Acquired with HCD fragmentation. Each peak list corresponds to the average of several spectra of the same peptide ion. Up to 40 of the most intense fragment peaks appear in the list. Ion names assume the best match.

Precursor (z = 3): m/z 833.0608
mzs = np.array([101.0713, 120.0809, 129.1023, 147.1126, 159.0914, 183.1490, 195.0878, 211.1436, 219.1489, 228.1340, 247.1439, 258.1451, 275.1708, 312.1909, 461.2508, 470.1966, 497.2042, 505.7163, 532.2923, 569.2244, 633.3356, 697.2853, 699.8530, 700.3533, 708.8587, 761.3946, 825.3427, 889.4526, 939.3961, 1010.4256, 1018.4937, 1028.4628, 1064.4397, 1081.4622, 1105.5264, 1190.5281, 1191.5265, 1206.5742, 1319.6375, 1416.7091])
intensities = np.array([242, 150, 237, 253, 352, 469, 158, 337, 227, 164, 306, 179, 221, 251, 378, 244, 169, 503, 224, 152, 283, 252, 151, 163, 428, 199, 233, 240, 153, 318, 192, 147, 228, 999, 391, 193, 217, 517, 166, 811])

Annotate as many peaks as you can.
[(147.1126, "y1 +K"), (275.1708, "y2 +Q"), (461.2508, "y3 +W"), (532.2923, "y4 +A"), (633.3356, "y5 +T"), (761.3946, "y6 +Q"), (889.4526, "y7 +Q"), (1018.4937, "y8 +E"), (1105.5264, "y9 +S"), (1206.5742, "y10 +T"), (1416.7091, "y12 +PL"), (708.8587, "y12++"), (195.0878, "b2 +GH"), (569.2244, "b5 +GMW"), (697.2853, "b6 +Q"), (825.3427, "b7 +Q"), (939.3961, "b8 +N"), (470.1966, "b8++"), (1010.4256, "b9 +A"), (505.7163, "b9++"), (1081.4622, "b10 +A"), (129.1023, "y1-H2O"), (258.1451, "y2-NH3"), (699.8530, "y12-H2O++"), (497.2042, "b9-NH3++"), (1064.4397, "b10-NH3"), (183.1490, "int(PL-CO)"), (211.1436, "int(PL)"), (312.1909, "int(PLT)"), (101.0713, "imm(Q)"), (159.0914, "imm(W)"), (700.3533, "y12-H2O++ isotope")]

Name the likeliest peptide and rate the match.
GHGMWQQNAAPLTSEQQTAWQK (99%)

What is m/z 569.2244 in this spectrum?
The identity of the m/z 569.2244 peak is b5: the first 5 residues (GHGMW), charge 1+.